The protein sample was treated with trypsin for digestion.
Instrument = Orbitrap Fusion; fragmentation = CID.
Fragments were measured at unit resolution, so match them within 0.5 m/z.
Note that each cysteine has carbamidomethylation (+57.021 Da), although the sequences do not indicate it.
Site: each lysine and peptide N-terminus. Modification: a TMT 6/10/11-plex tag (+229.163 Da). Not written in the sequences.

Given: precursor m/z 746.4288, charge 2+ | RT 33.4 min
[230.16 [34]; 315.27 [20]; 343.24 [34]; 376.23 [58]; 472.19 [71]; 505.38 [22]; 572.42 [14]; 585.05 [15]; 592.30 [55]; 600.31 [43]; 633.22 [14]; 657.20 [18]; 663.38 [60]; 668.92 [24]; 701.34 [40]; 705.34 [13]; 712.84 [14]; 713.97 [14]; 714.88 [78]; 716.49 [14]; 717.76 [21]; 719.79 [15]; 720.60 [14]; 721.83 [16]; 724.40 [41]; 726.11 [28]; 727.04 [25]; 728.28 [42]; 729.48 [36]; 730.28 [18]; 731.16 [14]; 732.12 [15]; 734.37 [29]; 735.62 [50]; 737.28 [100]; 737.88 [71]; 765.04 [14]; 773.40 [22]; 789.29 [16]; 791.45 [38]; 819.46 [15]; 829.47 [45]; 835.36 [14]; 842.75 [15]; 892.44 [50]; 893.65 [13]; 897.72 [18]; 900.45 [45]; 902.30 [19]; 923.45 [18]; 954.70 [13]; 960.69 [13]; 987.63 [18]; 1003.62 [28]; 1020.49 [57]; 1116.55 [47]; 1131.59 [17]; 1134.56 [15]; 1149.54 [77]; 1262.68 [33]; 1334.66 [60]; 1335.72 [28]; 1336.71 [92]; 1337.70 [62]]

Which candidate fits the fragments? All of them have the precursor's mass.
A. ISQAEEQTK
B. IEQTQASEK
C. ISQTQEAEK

Candidate B. b and y ions matched in the spectrum: 5 for A, 16 for B and 7 for C.

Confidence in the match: 90%
Identified fragments: a1 315.27, b1 343.24, y1 376.23, b2 472.19, y2 505.38, a3 572.42, y3 592.30, b3 600.31, y4 663.38, b4 701.34, precursor-18^2 737.28, y5-18 773.40, y5 791.45, b5 829.47, y6 892.44, b6 900.45, b7 987.63, y7 1020.49, b8 1116.55, y8-18 1131.59, y8 1149.54